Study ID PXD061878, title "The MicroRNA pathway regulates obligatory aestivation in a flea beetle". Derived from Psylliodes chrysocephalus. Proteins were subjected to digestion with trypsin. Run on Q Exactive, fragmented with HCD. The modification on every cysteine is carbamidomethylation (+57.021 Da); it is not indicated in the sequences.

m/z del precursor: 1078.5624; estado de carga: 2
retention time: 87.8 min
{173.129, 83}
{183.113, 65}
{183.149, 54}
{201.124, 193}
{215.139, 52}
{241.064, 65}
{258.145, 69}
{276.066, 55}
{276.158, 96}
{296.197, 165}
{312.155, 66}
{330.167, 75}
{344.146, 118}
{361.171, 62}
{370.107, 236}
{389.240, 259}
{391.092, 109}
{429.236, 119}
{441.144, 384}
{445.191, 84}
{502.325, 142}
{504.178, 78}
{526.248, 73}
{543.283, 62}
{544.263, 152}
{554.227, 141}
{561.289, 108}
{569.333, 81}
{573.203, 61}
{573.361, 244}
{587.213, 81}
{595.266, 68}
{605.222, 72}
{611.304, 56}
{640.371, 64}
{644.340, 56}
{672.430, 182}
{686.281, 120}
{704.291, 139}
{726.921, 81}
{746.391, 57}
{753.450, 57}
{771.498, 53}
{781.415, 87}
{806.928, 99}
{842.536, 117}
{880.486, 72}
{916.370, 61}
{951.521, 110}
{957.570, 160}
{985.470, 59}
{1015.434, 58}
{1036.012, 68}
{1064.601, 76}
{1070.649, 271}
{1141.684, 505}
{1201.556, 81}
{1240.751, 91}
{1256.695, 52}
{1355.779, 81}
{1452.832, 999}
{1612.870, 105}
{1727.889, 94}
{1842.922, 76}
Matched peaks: 1452.832 y14; 1141.684 y11; 1070.649 y10; 389.240 y3; 573.361 y5; 201.124 b2; 672.430 y6; 296.197 b3-H2O; 957.570 y9; 544.263 b5; 502.325 y4; 704.291 b6; 686.281 b6-H2O; 429.236 b4; 344.146 int LDD; 842.536 y8; 391.092 int DDC; 1612.870 y15; 806.928 y15²⁺; 276.158 y2; 1727.889 y16; 1240.751 y12; 445.191 int TLDD; 173.129 a2; 726.921 y14²⁺; 1355.779 y13; 504.178 int LDDC; 1842.922 y17; 330.167 int TLD; 526.248 b5-H2O; 258.145 y2-H2O; 312.155 int PDV; 183.113 b2-H2O; 916.370 b8; 1015.434 b9; 611.304 int PDVALD; 276.066 int DC; 771.498 y7; 215.139 int TL
Candidates, best first: {"VTLDDCPDVALDAVVAIIEK": 0.99}
Modifications: only the fixed ones; Formula: C94H158N22O33S; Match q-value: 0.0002; Residues whose order the peaks leave open: V1-T2, E19-K20